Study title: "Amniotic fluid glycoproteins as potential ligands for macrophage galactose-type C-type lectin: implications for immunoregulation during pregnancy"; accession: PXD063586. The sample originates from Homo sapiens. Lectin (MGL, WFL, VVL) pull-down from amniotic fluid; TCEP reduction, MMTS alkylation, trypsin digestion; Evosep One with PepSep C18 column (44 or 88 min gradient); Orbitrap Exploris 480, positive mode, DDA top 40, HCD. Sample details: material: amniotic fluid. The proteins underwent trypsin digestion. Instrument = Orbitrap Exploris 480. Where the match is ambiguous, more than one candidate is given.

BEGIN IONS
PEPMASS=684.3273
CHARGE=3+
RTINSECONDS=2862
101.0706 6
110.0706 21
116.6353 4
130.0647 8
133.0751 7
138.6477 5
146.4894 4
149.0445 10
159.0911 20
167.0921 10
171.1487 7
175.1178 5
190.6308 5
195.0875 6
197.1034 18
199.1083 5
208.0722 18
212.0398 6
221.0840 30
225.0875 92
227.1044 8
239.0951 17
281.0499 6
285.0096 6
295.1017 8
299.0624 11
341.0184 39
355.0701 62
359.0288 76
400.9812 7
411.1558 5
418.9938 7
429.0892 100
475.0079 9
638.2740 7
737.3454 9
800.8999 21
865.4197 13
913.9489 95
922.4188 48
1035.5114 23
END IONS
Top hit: SHPEVSIEHLGQVVQC(+45.99)SR
Reliability: probable
Alternative assignments: none in contention
Mods: methylthio (MMTS) blocking on C16 | Monoisotopic mass: 2049.9724 Da | Mass error: -6.0 ppm | Share of listed intensity explained: 31% | Cleavages seen: 9 of 17 | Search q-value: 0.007 | From protein: Mucin-5AC (MUC5AC, P98088) | Precursor neutral mass: 2049.960 Da | Order taken from the database: S1-H2, V5-H9, G11-Q12, V14-Q15, C16-S17
Fragment assignments:
  101.0706 immonium Q
  110.0706 immonium H
  175.1178 y1
  197.1034 a2
  411.1558 y3
  638.2740 y5
  737.3454 y6
  800.8999 y14^2
  865.4197 y15^2
  913.9489 y16^2
  922.4188 y8
  1035.5114 y9